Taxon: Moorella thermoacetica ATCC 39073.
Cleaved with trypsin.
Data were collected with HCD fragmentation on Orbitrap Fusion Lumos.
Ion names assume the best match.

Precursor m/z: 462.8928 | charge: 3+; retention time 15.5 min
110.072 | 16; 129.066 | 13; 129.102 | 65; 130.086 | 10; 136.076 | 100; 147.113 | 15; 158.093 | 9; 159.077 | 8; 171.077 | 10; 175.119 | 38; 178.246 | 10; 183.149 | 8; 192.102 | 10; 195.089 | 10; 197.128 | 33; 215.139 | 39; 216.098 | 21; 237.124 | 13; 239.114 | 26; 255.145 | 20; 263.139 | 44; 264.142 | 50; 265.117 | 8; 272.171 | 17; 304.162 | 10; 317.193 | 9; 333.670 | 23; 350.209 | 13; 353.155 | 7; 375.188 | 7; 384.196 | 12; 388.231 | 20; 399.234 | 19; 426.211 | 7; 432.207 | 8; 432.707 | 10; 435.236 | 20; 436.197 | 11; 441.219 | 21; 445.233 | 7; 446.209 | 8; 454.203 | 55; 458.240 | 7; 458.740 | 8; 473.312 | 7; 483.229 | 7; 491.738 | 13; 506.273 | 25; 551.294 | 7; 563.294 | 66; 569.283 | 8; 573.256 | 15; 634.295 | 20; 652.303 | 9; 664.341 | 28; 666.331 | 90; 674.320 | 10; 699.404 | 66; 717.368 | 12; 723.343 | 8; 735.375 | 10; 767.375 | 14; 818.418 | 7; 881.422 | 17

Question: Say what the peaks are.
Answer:
175.119,y1 +R
272.171,y2 +P
435.236,y3 +Y
506.273,y4 +A
563.294,y5 +G
664.341,y6 +T
735.375,y7 +A
239.114,b2 +TH
454.203,b5 +SGA
652.303,b7 +PT
723.343,b8 +A
158.093,y1-NH3
255.145,y2-NH3
717.368,y7-H2O
818.418,y8-H2O
458.240,y9-H2O²⁺
436.197,b5-H2O
634.295,b7-H2O
432.207,b10-H2O²⁺
426.211,a5
129.066,GA internal
159.077,TG internal
216.098,SGA internal
353.155,HSGA internal
110.072,immonium H
136.076,immonium Y
458.740,y9-H2O²⁺+i

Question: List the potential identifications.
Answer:
1) THSGAPTATGAYPR | good, 90%

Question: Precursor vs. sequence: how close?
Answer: The error is -8.8 ppm, given a calculated m/z of 462.8969.

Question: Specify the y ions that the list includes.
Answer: y1, y2, y3, y4, y5, y6 and y7.